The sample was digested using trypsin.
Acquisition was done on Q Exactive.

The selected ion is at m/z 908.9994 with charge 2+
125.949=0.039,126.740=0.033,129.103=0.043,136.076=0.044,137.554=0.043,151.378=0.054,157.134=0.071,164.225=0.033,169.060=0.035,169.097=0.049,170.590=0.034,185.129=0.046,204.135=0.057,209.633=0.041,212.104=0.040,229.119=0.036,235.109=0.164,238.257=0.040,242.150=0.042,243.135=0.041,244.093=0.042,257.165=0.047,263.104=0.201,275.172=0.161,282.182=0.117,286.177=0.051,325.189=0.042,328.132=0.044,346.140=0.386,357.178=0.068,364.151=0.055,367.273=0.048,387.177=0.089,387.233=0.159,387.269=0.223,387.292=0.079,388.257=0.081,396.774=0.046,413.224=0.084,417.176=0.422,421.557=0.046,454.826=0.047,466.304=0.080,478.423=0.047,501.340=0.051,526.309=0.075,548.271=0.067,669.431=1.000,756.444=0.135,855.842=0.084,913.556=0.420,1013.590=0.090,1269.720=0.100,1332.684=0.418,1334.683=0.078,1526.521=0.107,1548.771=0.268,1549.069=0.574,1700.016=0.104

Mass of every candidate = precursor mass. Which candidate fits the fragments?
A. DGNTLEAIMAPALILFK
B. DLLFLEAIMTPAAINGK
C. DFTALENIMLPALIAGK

Choose C, DFTALENIMLPALIAGK. b and y ions matched in the spectrum: 0 for A, 2 for B and 10 for C.

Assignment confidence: 99%
Fragment annotation:
| m/z | ion |
|---|---|
| 129.103 | y1-H2O |
| 157.134 | internal AL-CO |
| 169.097 | internal PA |
| 185.129 | internal AL |
| 204.135 | y2 |
| 235.109 | a2 |
| 242.150 | internal IAG |
| 243.135 | internal LE |
| 244.093 | internal EN |
| 263.104 | b2 |
| 275.172 | y3 |
| 282.182 | internal LPA |
| 286.177 | internal TAL |
| 346.140 | b3-H2O |
| 357.178 | internal LEN |
| 364.151 | b3 |
| 388.257 | y4 |
| 413.224 | internal MLPA |
| 417.176 | b4-H2O |
| 466.304 | internal PALIA |
| 501.340 | y5 |
| 548.271 | b5 |
| 669.431 | y7 |
| 913.556 | y9 |
| 1269.720 | y12 |